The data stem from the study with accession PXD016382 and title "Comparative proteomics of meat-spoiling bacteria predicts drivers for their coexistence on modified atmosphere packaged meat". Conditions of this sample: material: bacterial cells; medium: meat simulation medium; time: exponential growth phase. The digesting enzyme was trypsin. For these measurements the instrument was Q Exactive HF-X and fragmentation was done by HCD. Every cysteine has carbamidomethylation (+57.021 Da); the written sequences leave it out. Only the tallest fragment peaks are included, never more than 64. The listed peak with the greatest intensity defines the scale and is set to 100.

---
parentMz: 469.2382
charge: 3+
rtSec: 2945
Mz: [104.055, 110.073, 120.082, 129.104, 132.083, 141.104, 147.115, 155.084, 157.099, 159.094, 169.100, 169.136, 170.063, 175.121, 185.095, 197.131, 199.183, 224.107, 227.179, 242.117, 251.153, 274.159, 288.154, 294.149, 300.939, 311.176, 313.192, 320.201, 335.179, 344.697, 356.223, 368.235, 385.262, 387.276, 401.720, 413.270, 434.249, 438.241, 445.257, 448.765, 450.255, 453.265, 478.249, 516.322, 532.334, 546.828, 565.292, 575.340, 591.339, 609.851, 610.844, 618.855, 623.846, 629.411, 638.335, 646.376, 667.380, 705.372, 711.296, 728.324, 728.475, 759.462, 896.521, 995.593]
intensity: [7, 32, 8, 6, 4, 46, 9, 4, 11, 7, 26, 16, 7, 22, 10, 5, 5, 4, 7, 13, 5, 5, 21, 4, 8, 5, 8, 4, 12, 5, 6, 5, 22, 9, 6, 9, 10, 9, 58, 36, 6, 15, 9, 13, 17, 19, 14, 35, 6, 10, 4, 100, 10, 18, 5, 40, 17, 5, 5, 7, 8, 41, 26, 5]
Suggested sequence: WFHGEAIMVGMK (90%)
Precursor error: +17.4 ppm
Bonds covered: 5 of 11
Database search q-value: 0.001
Protein: 3-dehydroquinate synthase (aroB, A0A1D2LLQ3)
Position in protein: 263-274
Taxon: Brochothrix thermosphacta
Neutral mass: 1404.693 Da
Peak annotations:
mz,ion
147.115,y1+
335.179,y3+
434.249,y4+
565.292,y5+
728.324,b6+
129.104,y1-H2O+
104.055,immonium M
110.073,immonium H
120.082,immonium F
159.094,immonium W
Probably co-isolated: APSGPVHLNFPLR (3+), giving b2+ 169.100, y1+ 175.121, y3+ 385.262, y4+ 532.334, y5+ 646.376, y6+ 759.462, y7+ 896.521, y8+ 995.593